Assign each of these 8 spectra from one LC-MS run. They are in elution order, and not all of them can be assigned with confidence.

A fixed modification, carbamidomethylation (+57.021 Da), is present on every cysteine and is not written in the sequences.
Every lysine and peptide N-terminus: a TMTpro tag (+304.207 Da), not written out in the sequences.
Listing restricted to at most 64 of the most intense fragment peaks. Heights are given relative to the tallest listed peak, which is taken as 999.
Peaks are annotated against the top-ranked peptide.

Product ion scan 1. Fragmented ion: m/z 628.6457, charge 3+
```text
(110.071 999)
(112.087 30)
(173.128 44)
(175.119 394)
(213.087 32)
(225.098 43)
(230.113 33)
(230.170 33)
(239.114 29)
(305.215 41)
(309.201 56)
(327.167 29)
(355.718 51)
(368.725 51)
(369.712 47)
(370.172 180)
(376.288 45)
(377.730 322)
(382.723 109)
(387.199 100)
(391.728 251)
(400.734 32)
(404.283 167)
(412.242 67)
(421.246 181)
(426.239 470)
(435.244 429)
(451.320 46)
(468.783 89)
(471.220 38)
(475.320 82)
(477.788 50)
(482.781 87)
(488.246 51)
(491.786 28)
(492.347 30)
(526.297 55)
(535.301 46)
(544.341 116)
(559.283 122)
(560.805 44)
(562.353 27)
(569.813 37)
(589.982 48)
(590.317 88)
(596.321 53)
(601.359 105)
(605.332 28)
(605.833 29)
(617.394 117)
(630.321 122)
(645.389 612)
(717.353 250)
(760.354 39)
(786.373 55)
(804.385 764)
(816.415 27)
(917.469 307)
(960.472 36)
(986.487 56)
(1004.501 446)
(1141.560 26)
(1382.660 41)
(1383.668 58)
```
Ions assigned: 175.119 y1; 387.199 y3; 488.246 y4; 559.283 y5; 630.321 y6; 717.353 y7; 804.385 y8; 917.469 y9; 1004.501 y10; 1141.560 y11; 404.283 b1; 475.320 b2; 562.353 b3; 370.172 y3-NH3; 471.220 y4-NH3; 786.373 y8-H2O; 986.487 y10-H2O; 1382.660 y14-H3PO4; 544.341 b3-H2O; 645.389 b4-H3PO4; 391.728 b5-H3PO4²⁺; 435.244 b6-H3PO4²⁺; 491.786 b7-H3PO4²⁺; 535.301 b8-H3PO4²⁺; 376.288 a1; 213.087 int PD; 225.098 int HS; 230.113 int SAA; 110.071 imm H; 112.087 imm R-NH3; 305.215 intact tag; 1383.668 y14-H3PO4 13C
Peptide: VAST(+79.97)HSISSAATPDR (confidence 60%) / VAS(+79.97)THSISSAATPDR (confidence 35%)
Same sequence; the site is what is uncertain.

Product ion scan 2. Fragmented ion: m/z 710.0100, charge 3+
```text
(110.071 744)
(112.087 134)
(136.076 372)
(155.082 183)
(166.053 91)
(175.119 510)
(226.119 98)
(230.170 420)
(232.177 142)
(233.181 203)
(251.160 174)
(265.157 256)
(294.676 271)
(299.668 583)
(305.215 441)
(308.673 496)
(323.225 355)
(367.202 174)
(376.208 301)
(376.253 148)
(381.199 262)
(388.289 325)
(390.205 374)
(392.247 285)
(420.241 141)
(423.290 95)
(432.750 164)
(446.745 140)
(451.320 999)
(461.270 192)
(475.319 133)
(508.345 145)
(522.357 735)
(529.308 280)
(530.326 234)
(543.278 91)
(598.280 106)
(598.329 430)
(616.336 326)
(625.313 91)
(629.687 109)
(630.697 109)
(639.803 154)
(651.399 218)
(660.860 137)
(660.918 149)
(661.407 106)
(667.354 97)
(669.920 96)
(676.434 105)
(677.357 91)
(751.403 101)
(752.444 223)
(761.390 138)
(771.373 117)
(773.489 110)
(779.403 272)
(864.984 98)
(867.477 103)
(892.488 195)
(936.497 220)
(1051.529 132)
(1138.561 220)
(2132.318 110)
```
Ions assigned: 451.320 y1; 522.357 y2; 651.399 y3; 752.444 y4; 867.477 y5; 392.247 b1; 529.308 b2; 265.157 b2²⁺; 616.336 b3; 308.673 b3²⁺; 779.403 b4; 390.205 b4²⁺; 892.488 b5; 446.745 b5²⁺; 936.497 y6-H3PO4; 1051.529 y7-H3PO4; 1138.561 y8-H3PO4; 598.329 b3-H2O; 299.668 b3-H2O²⁺; 761.390 b4-H2O; 381.199 b4-H2O²⁺; 639.803 b9-H3PO4²⁺; 751.403 a4; 677.357 p-H3PO4³⁺; 110.071 imm H; 136.076 imm Y; 305.215 intact tag
Peptide: SHSYLSDS(+79.97)DTEAK (confidence 95%)
Backbone bonds with an ion: 10 of 12

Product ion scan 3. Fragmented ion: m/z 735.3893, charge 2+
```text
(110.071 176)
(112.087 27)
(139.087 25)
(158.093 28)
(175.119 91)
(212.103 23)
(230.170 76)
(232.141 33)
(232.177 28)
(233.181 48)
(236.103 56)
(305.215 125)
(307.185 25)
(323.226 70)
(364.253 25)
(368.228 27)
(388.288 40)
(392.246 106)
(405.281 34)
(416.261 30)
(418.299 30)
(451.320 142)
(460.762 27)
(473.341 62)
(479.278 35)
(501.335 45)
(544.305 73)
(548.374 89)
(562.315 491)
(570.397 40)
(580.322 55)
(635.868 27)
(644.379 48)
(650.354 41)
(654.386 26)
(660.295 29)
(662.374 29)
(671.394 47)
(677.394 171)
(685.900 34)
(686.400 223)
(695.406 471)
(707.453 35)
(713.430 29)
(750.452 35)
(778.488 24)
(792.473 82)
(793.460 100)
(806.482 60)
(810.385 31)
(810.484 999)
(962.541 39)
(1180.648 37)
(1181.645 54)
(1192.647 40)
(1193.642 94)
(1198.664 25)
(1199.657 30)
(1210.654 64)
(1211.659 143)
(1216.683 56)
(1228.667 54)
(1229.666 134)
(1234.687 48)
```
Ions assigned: 175.119 y1; 232.141 y2; 416.261 y4; 713.430 y7; 810.484 y8; 392.246 b1; 479.278 b2; 660.295 b3; 158.093 y1-NH3; 792.473 y8-H2O; 793.460 y8-NH3; 562.315 b3-H3PO4; 364.253 a1; 686.400 p-H3PO4²⁺; 112.087 imm R-NH3; 305.215 intact tag
Peptide: SST(+79.97)PPLSALGR (confidence 98%)
Backbone bonds with an ion: 7 of 10

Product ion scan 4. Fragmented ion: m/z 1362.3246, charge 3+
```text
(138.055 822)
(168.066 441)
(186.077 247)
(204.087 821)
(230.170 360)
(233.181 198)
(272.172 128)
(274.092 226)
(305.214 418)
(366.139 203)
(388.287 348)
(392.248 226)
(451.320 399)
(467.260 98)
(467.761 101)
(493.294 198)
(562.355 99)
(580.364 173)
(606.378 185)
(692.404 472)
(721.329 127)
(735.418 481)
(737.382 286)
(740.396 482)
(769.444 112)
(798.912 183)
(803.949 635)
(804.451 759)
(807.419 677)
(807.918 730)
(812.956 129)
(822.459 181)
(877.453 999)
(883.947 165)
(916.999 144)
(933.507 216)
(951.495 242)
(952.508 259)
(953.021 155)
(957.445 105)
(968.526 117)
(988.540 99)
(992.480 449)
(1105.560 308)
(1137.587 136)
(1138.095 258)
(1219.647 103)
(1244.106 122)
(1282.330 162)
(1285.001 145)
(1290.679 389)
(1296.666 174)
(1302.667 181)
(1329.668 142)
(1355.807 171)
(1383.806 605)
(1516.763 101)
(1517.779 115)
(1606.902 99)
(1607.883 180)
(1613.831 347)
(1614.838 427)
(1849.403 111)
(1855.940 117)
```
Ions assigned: 451.320 y1; 580.364 y2; 740.396 y3; 877.453 y4; 992.480 y5; 1105.560 y6; 1516.763 y10; 1613.831 y11; 807.419 y11²⁺; 392.248 b1; 493.294 b2; 606.378 b3; 735.418 b4; 822.459 b5; 951.495 b6; 1383.806 b7; 692.404 b7²⁺; 769.444 b9²⁺; 562.355 y2-H2O; 798.912 y11-NH3²⁺; 804.451 b5-H2O; 1606.902 b10-H3PO4; 803.949 b10-H3PO4²⁺; 916.999 b12-H3PO4²⁺; 952.508 b13-H3PO4²⁺; 1355.807 a7; 305.214 intact tag; 807.918 y11²⁺ 13C; 1517.779 y10 13C; 1614.838 y11 13C
Peptide: STLESEKPGS(+79.97)PEAAETS(+79.97)PPSNIIDHCEK isolated at M+2 (confidence 95%)
Backbone bonds with an ion: 16 of 27

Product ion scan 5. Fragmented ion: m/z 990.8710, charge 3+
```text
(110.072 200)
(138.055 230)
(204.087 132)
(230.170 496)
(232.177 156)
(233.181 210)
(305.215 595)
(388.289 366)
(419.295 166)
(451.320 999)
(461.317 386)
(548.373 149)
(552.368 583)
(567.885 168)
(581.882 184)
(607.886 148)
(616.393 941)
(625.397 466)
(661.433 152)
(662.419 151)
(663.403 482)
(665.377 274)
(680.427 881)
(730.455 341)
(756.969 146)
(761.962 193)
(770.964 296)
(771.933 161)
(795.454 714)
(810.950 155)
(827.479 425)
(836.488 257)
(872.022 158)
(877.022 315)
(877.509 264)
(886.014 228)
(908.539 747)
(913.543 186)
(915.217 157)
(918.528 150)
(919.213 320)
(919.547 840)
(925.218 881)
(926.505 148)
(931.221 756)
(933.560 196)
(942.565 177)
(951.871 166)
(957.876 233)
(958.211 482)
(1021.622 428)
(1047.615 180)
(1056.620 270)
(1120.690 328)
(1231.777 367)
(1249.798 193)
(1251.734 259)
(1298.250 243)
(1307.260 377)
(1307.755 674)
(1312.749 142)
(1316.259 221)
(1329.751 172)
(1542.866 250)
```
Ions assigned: 451.320 y1; 552.368 y2; 680.427 y3; 795.454 y4; 908.539 y5; 1021.622 y6; 1120.690 y7; 1251.734 y8; 1542.866 y11; 771.933 y11²⁺; 461.317 b1; 661.433 b3; 662.419 y3-H2O; 663.403 y3-NH3; 730.455 b4-H3PO4; 581.882 b5-H3PO4²⁺; 1329.751 b6-H3PO4; 665.377 b6-H3PO4²⁺; 810.950 b9-H3PO4²⁺; 957.876 p-H3PO4³⁺; 110.072 imm H; 305.215 intact tag; 958.211 p-H3PO4³⁺ 13C
Peptide: RISS(+79.97)KS(+79.97)PGHMVILDQTK isolated at M+1 (confidence 90%) / RIS(+79.97)SKS(+79.97)PGHMVILDQTK isolated at M+1 (confidence 5%)
Same sequence; the site is what is uncertain.
Backbone bonds with an ion: 11 of 16

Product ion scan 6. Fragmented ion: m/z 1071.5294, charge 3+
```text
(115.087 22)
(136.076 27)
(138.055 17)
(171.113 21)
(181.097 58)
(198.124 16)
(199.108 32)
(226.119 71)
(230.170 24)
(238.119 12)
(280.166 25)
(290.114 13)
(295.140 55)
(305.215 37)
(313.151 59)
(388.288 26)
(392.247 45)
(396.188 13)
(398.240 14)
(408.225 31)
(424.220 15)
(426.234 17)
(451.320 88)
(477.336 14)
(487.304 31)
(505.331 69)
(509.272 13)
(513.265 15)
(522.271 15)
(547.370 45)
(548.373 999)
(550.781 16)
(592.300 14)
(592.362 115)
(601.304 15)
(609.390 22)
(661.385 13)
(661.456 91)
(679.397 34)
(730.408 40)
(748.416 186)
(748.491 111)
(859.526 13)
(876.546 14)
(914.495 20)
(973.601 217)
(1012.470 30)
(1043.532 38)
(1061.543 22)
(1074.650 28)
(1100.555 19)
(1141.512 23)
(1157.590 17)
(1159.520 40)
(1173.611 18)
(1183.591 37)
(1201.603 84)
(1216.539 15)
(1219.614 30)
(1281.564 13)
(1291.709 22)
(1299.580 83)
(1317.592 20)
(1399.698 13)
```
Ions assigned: 451.320 y1; 548.373 y2; 661.456 y3; 748.491 y4; 876.546 y5; 973.601 y6; 487.304 y6²⁺; 1074.650 y7; 1291.709 y9; 392.247 b1; 505.331 b2; 592.362 b3; 679.397 b4; 1159.520 b8; 1216.539 b9; 1317.592 b10; 859.526 y5-NH3; 661.385 b4-H2O; 748.416 b5-H3PO4; 1012.470 b7-H2O; 1061.543 b8-H3PO4; 1141.512 b8-H2O; 1219.614 b10-H3PO4; 1299.580 b10-H2O; 477.336 a2; 171.113 int TP-CO; 181.097 int TP-H2O; 198.124 int PQ-CO; 199.108 int TP; 226.119 int PQ; 295.140 int PQS-H2O; 313.151 int PQS; 426.234 int PQSL; 136.076 imm Y; 305.215 intact tag
Peptide: SISSS(+79.97)PSEGTPTVGSYGCTPQSLPK (confidence 95%)
Backbone bonds with an ion: 15 of 24

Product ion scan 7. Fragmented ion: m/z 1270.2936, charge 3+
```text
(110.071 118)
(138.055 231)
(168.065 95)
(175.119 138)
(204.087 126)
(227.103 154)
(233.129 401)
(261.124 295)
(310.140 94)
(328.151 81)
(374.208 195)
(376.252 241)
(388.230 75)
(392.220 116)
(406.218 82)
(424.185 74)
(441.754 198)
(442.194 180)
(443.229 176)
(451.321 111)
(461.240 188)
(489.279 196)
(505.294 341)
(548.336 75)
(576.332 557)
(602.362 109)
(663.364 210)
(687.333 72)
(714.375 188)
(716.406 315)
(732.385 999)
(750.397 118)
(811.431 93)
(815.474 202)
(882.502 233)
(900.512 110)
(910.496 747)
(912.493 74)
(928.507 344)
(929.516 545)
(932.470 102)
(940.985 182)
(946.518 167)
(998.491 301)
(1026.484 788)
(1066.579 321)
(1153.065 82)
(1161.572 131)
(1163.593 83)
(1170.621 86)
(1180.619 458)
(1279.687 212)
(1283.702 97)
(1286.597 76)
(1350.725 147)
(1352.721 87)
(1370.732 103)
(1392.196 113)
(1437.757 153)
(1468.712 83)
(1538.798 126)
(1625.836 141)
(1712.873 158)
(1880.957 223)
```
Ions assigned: 175.119 y1; 388.230 y3; 489.279 y4; 602.362 y5; 716.406 y6; 815.474 y7; 929.516 y8; 1066.579 y9; 1180.619 y10; 1279.687 y11; 1350.725 y12; 1437.757 y13; 1538.798 y14; 1625.836 y15; 1712.873 y16; 1880.957 y18; 940.985 y18²⁺; 1161.572 y22²⁺; 376.252 b1; 505.294 b2; 576.332 b3; 663.364 b4; 1026.484 b7; 1286.597 b9; 912.493 y8-NH3; 1163.593 y10-NH3; 932.470 y18-NH3²⁺; 1153.065 y22-NH3²⁺; 732.385 b5-H3PO4; 928.507 b7-H3PO4; 1468.712 b11-H2O; 548.336 a3; 998.491 a7; 227.103 int PE; 233.129 int PY-CO; 261.124 int PY; 310.140 int PET-H2O; 328.151 int PET; 374.208 int PYL; 442.194 int PETN; 461.240 int PYLS; 687.333 int PYLSPE; 110.071 imm H
Peptide: AEASS(+79.97)PVPYLSPETNPASSTSAVNHNVNLTNVR isolated at M+1 (confidence 95%)
Backbone bonds with an ion: 23 of 32

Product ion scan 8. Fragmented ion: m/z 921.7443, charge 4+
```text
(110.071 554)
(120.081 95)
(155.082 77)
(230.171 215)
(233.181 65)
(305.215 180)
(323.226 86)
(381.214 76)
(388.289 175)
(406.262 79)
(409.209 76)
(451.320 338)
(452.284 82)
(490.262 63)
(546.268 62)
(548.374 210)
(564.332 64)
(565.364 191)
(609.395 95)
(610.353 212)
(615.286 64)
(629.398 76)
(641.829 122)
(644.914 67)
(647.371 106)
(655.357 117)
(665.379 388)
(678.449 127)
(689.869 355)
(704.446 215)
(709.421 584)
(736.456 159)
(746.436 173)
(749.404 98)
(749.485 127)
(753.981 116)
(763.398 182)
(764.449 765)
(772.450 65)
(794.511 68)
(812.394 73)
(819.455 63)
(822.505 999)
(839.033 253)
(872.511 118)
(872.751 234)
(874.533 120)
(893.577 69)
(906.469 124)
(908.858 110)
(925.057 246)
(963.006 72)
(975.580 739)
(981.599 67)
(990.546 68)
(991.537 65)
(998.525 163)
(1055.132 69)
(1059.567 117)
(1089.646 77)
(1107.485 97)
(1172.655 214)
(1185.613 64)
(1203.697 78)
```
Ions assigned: 451.320 y1; 565.364 y2; 678.449 y3; 749.485 y4; 975.580 y6; 704.446 y7²⁺; 753.981 y8²⁺; 839.033 y10²⁺; 925.057 y12²⁺; 981.599 y13²⁺; 1055.132 y14²⁺; 406.262 b1; 564.332 b3; 665.379 b4; 764.449 b5; 990.546 b7; 1089.646 y15-H3PO4²⁺; 647.371 b4-H2O; 746.436 b5-H2O; 1059.567 b8-H3PO4; 1172.655 b9-H3PO4; 655.357 b10-H3PO4²⁺; 812.394 b12-H3PO4²⁺; 736.456 a5; 110.071 imm H; 120.081 imm F; 305.215 intact tag
Peptide: TGTTVPES(+79.97)IHS(+79.97)FIGDGLVKPEALNK isolated at M+1 (confidence 99%)
Backbone bonds with an ion: 16 of 24

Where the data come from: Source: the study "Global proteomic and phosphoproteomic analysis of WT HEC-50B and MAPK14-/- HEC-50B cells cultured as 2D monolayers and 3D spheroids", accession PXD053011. The analysed material came from Homo sapiens. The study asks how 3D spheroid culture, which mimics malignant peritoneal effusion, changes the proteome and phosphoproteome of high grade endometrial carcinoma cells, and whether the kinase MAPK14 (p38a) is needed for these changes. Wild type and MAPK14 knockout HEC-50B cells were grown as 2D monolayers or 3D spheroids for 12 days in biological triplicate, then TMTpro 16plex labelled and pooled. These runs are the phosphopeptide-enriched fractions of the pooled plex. Conditions of this sample: strain: HEC-50B; material: cells; time: 12 days culture; extract: phosphopeptides (Fe-NTA enrichment); mixed conditions: wild type and MAPK14 knockout, 2D monolayer and 3D spheroid; fraction: 3. Cleavage enzyme: trypsin. Tandem mass spectra were obtained on Orbitrap Exploris 480 by means of HCD fragmentation.